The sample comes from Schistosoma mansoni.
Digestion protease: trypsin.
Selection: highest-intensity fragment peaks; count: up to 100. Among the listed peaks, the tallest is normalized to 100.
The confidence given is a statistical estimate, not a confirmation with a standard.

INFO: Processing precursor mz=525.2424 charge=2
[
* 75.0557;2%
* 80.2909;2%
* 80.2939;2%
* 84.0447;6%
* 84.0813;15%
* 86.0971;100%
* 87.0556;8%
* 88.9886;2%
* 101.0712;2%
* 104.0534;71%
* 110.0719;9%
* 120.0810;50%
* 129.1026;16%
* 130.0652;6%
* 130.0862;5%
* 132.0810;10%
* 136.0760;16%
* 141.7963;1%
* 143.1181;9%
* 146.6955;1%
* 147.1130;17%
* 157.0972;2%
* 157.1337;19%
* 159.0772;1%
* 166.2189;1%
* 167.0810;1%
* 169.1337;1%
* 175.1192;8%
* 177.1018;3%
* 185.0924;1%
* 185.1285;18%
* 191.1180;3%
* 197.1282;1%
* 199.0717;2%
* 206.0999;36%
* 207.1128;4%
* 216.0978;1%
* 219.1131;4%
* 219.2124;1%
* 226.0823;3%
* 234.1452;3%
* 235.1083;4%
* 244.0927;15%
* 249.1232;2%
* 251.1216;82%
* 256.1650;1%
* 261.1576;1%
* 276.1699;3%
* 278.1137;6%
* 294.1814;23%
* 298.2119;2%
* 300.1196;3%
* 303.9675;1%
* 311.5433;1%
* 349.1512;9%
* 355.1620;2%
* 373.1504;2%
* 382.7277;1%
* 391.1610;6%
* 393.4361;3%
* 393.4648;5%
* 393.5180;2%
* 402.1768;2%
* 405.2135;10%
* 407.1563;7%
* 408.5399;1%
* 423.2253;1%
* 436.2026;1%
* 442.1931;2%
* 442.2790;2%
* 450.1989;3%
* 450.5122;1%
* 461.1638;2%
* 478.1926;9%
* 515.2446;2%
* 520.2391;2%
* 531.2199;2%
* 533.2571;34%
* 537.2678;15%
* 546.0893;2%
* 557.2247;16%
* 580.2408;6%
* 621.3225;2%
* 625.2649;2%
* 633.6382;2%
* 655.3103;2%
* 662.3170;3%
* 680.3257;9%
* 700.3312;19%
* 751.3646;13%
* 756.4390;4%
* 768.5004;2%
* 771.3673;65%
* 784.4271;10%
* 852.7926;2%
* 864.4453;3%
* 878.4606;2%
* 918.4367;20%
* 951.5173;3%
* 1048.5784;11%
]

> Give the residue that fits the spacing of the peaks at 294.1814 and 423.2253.
gap=129.0439; residue=glutamate (E); residue mass=129.0426

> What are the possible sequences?
MFAYNEFK
Probability: 0.99

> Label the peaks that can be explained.
84.04: imm E-H2O
84.08: imm K-NH3
87.06: imm N
104.05: imm M
120.08: imm F
129.10: y1-H2O
130.09: y1-NH3
136.08: imm Y
147.11: y1
191.12: int(FA-CO)
207.11: int(AY-CO)
216.10: int(NE-CO)
219.11: int(FA)
226.08: int(NE-H2O)
235.11: int(AY)
244.09: int(NE)
251.12: a2
276.17: y2-H2O
278.11: int(YN)
294.18: y2
349.15: int(AYN)
373.15: int(NEF-H2O)
391.16: int(NEF)
405.21: y3-H2O
407.16: int(YNE)
423.23: y3
478.19: int(AYNE)
520.24: y4-NH3
537.27: y4
700.33: y5
771.37: y6
918.44: y7

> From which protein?
threonine--tRNA ligase (A0A5K4F761), residues 200 to 207.

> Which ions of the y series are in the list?
y1, y2, y3, y4, y5, y6 and y7.

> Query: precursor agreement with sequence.
The calculated m/z comes out at 525.2417, for an error of +1.4 ppm.